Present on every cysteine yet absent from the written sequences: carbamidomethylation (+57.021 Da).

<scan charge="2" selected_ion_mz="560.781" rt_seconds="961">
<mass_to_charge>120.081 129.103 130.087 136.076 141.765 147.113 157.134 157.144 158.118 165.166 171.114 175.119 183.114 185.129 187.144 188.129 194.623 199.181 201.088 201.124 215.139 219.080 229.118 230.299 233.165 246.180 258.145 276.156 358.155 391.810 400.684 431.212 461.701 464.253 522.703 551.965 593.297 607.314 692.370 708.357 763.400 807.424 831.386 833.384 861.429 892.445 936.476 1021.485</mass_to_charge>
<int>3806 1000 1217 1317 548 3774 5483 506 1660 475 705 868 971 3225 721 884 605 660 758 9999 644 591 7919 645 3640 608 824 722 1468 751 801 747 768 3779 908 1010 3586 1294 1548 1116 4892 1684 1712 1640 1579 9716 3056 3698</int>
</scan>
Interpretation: VQ(deam)EAVESMVK, probability 0.99
Mods: deamidation on Q2
Chemical formula: C47H81N11O18S
Theoretical neutral mass: 1119.5482 Da
Intensity explained: 55%
Source protein: Protein FAM136A (FAM136A, Q96C01)
Location: 9-18
Species: Homo sapiens
Neutral mass: 1119.547 Da
Explained peaks:
147.113: y1
246.180: y2
464.253: y4
593.297: y5
692.370: y6
763.400: y7
892.445: y8
1021.485: y9
229.118: b2
358.155: b3
129.103: y1-H2O
130.087: y1-NH3
201.124: a2
171.114: int. AV
201.088: int. EA
219.080: int. SM

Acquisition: organism=Homo sapiens. Peptides were produced with trypsin as the protease. Fragmentation | HCD.